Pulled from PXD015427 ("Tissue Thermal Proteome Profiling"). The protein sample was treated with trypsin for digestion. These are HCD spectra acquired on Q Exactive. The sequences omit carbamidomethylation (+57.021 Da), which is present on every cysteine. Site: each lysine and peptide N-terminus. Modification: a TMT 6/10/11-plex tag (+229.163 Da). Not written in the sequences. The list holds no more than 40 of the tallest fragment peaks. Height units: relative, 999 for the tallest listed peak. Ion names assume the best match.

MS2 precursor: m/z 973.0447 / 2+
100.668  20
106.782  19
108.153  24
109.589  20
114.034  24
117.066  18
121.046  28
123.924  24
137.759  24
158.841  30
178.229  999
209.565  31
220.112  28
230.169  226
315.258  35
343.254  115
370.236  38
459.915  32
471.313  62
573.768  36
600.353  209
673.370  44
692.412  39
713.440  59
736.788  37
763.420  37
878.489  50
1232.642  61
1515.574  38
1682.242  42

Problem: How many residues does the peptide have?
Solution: 12 residues in total.

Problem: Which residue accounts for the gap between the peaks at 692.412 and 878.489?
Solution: Gap: 186.077 | Match: tryptophan (W) | Residue mass: 186.079

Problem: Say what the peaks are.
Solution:
* 692.412 = y4
* 878.489 = y5
* 1232.642 = y8
* 673.370 = y9^2
* 343.254 = b1
* 471.313 = b2
* 600.353 = b3
* 713.440 = b4
* 315.258 = a1
* 230.169 = whole tag

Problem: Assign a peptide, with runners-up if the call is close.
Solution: LQELPEQWTNTK
Conf.: 99%

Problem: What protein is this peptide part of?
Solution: Dynein axonemal heavy chain 17 (Dnah17, D4A599), residues 1165 to 1176.

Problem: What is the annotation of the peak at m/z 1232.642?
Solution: The peak at m/z 1232.642 is y8: the last 8 residues (PEQWTNTK), charge 1+.